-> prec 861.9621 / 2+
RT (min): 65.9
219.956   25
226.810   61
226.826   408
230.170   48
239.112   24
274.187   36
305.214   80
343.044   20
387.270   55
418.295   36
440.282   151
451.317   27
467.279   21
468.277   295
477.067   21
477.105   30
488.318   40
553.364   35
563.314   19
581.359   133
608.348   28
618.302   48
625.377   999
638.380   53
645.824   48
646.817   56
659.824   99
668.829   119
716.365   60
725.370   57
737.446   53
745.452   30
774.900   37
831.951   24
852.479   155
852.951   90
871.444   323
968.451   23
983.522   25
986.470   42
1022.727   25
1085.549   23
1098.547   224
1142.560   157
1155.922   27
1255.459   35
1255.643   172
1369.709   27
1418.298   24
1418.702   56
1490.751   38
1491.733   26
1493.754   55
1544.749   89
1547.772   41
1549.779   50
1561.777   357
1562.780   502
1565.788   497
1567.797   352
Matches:
  (+304.21)-YIGVDMDHTLVR | 99%
PTMs: a TMTpro tag on the N-terminus | Mass error: +0.1 ppm | Protein: 5'-nucleotidase (Bd3551, Q6MHJ1) | Residues: 18-29 | Order taken from the database: none
Peak annotations: [(239.11, "int HT"), (274.19, "y2+"), (305.21, "tag ion"), (387.27, "y3+"), (440.28, "a1+"), (468.28, "b1+"), (488.32, "y4+"), (553.36, "a2+"), (581.36, "b2+"), (608.35, "y5-NH3+"), (618.30, "b8++"), (625.38, "y5+"), (638.38, "b3+"), (659.82, "b9-H2O++"), (668.83, "b9++"), (716.37, "b10-H2O++"), (725.37, "b10++"), (737.45, "b4+"), (774.90, "b11++"), (852.48, "b5+"), (852.95, "precursor-H2O++"), (871.44, "y7+"), (968.45, "y8-H2O+"), (983.52, "b6+"), (986.47, "y8+"), (1098.55, "b7+"), (1142.56, "y10+"), (1255.64, "y11+")]

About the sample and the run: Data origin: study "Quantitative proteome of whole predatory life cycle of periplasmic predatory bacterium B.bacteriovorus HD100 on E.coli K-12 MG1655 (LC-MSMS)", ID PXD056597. The specimen is from Bdellovibrio bacteriovorus HD100. Conditions of this sample: strain: HD100 and K-12 MG1655; material: cell pellet; genotype: wild type; medium: Ca/HEPES buffer. For digestion, trypsin was used. The peptides were measured on Orbitrap Fusion Lumos.